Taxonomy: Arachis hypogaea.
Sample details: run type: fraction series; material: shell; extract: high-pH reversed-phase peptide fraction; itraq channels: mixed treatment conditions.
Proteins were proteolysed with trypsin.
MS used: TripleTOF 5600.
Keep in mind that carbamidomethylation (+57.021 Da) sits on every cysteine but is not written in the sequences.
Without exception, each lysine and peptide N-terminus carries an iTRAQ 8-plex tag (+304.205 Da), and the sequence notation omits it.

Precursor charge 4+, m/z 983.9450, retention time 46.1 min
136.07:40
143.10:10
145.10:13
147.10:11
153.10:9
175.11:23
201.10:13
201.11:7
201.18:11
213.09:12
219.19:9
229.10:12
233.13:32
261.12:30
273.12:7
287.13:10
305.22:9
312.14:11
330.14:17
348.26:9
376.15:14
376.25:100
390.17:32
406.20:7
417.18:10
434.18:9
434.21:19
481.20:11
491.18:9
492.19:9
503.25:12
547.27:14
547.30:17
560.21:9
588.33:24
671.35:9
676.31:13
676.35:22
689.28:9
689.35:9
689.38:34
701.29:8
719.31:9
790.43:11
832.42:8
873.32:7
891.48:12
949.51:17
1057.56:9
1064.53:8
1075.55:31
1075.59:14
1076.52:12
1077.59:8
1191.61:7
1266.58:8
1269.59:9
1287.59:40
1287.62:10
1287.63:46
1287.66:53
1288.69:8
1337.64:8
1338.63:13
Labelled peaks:
ion	m/z
y4	434.21
y5	547.27
y10	1075.55
y12	1287.62
b1	376.25
b3	588.33
b4	689.38
b7	1064.53
b9	1266.58
y2-NH3	273.12
y12-H2O	1269.59
a1	348.26
internal PYD	376.15
internal PYE	390.17
internal PYDD	491.18
internal PYEL	503.25
internal PDTPYD	689.28
internal PMTPYE	719.31
cleaved tag	305.22
Match: APDTPYDDSAYSNIPMTPYELPDGQTIEIGSDR
How sure: probable, 90%
Calculated mass: 3931.8253 Da | Precursor error: -18.9 ppm | Explained intensity: 35% | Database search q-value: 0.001 | Measured neutral mass: 3931.751 Da